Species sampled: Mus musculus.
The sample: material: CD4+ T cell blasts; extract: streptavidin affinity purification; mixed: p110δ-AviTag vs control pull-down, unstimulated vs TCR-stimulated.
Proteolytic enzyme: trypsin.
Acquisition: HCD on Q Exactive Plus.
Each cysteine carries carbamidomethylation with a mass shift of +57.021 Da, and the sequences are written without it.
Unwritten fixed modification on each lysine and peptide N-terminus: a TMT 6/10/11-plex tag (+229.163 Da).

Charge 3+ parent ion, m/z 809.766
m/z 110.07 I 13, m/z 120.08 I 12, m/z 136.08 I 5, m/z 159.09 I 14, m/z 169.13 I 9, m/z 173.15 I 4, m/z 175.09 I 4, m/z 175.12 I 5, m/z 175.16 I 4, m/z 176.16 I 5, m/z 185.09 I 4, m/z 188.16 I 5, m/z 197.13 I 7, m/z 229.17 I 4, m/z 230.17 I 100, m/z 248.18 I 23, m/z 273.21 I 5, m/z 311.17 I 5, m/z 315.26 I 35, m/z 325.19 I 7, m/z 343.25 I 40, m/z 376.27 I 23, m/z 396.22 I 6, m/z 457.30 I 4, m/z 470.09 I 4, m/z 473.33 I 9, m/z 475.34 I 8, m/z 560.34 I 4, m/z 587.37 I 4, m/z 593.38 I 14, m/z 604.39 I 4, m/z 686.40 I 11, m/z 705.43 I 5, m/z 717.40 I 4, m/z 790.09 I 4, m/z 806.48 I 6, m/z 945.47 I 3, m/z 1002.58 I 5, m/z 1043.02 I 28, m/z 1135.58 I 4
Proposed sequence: IPVQAVWAGWGHASENPK and a sodium ion in place of a proton (+21.982 Da), position not fixed by the fragments, probability 40% or anything else, probability 60%
Explained peaks: {"110.07": "immonium H", "159.09": "immonium W", "230.17": "intact tag", "315.26": "a1", "325.19": "internal PVQ", "343.25": "b1", "376.27": "y1", "396.22": "internal PVQA", "473.33": "y2", "587.37": "y3", "1043.02": "y17++"}